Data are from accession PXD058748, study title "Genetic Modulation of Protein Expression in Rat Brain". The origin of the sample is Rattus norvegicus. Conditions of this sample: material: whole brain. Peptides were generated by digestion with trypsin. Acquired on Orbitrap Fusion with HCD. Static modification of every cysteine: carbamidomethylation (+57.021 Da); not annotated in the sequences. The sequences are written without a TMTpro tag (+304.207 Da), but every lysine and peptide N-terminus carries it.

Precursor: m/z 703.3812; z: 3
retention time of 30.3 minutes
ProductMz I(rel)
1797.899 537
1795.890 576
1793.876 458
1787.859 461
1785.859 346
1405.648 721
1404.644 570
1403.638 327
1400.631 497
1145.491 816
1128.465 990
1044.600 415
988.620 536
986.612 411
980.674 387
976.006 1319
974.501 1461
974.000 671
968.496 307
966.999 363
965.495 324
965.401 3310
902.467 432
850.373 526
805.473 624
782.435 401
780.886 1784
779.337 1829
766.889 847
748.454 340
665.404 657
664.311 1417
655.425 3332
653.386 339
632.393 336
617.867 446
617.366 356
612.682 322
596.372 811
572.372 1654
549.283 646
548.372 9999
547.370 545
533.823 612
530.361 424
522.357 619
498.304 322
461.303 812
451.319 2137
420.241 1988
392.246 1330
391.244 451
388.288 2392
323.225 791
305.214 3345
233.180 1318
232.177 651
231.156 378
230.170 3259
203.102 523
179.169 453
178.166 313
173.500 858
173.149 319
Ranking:
#1 DEDDADYKPK (99%)
Molecular formula: C74[13C]21H149N15[15N]6O31
Theoretical neutral mass: 2107.1255 Da
Error: -1.8 ppm
Share of listed intensity explained: 50%
Protein's organism: Rattus norvegicus
Precursor neutral mass: 2107.122 Da
Stretches of unproven order: none
Marked peaks: intact tag at 305.214; a(1) at 392.246; b(1) at 420.241; y(1) at 451.319; y(2)-H2O at 530.361; y(2) at 548.372; b(2) at 549.283; y(4)^2 at 572.372; internal YK at 596.372; b(3) at 664.311; y(6)^2 at 665.404; b(4) at 779.337; b(8)^2 at 780.886; internal ADYK at 782.435; b(5) at 850.373; b(6) at 965.401; y(3) at 980.674; b(7) at 1128.465